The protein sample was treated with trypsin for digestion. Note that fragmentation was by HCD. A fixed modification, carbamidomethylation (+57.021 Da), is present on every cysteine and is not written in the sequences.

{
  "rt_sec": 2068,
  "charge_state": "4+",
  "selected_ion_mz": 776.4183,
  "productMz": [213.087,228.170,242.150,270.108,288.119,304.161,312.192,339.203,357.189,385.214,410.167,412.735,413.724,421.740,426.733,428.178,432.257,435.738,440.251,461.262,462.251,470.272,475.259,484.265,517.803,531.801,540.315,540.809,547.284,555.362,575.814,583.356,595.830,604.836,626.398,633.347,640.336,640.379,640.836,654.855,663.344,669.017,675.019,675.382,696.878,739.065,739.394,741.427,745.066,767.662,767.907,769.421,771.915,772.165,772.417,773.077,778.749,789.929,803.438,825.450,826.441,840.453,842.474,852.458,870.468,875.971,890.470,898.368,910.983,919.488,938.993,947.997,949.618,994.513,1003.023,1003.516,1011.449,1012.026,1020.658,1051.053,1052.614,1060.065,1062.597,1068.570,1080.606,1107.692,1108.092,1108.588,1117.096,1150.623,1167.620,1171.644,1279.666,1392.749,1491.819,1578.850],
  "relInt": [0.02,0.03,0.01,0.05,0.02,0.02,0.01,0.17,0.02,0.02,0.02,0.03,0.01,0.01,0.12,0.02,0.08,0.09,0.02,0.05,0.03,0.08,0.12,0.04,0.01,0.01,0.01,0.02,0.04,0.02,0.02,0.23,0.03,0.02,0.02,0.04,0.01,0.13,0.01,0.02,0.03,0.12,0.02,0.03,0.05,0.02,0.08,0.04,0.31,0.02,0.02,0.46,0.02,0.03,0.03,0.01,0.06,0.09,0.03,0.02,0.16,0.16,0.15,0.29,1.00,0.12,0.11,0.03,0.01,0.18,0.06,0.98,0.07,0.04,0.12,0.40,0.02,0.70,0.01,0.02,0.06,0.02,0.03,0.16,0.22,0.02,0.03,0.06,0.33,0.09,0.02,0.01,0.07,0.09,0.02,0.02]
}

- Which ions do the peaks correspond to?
  242.150 -> internal IQ, 270.108 -> internal GET-H2O, 288.119 -> internal GET, 304.161 -> y2+, 312.192 -> internal TPI, 339.203 -> internal PIQ, 357.189 -> b3+, 385.214 -> b7++, 426.733 -> b8-H2O++, 432.257 -> y3+, 435.738 -> b8++, 440.251 -> internal TPIQ, 470.272 -> b4+, 475.259 -> b9-H2O++, 484.265 -> b9++, 531.801 -> b10-H2O++, 540.809 -> b10++, 547.284 -> y4+, 555.362 -> a5+, 575.814 -> y9++, 583.356 -> b5+, 595.830 -> b11-H2O++, 604.836 -> b11++, 633.347 -> b12++, 640.336 -> y10++, 640.379 -> b6+, 640.836 -> y10++ iso1, 675.019 -> y18+++, 675.382 -> y5+, 696.878 -> y11++, 741.427 -> a7+, 745.066 -> y20+++, 769.421 -> b7+, 771.915 -> prec-H2O++++, 772.165 -> prec-NH3++++, 772.417 -> prec-NH3++++ iso1, 778.749 -> y21+++, 789.929 -> y13++, 803.438 -> y6+, 840.453 -> y14++, 842.474 -> a8+, 852.458 -> b8-H2O+, 870.468 -> b8+, 875.971 -> y15++, 890.470 -> y7+, 910.983 -> y16-NH3++, 919.488 -> y16++, 938.993 -> y17-H2O++, 947.997 -> y17++, 1003.023 -> y18-H2O++, 1003.516 -> y18-NH3++, 1012.026 -> y18++, 1052.614 -> a10+, 1060.065 -> y19-NH3++, 1062.597 -> b10-H2O+, 1068.570 -> y19++, 1080.606 -> b10+, 1108.092 -> y20-H2O++, 1108.588 -> y20-NH3++, 1117.096 -> y20++, 1150.623 -> y9+, 1167.620 -> y21++, 1279.666 -> y10+, 1392.749 -> y11+, 1491.819 -> y12+, 1578.850 -> y13+

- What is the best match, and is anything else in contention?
  1. RAELLGETPIQGSATSVLEFLSQKDKER (confidence 99%)

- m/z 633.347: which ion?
  The peak at m/z 633.347 is b12++: the first 12 residues (RAELLGETPIQG), charge 2+.

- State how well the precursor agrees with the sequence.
  The theoretical value, m/z 776.4162, yields a relative error of +2.7 ppm.

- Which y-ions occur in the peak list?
  y2, y3, y4, y5, y6, y7, y9, y10, y11, y12, y13, y14, y15, y16, y17, y18, y19, y20 and y21.

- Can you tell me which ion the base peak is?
  At m/z 870.468: b8+, corresponding to the first 8 residues (RAELLGET), charge 1+.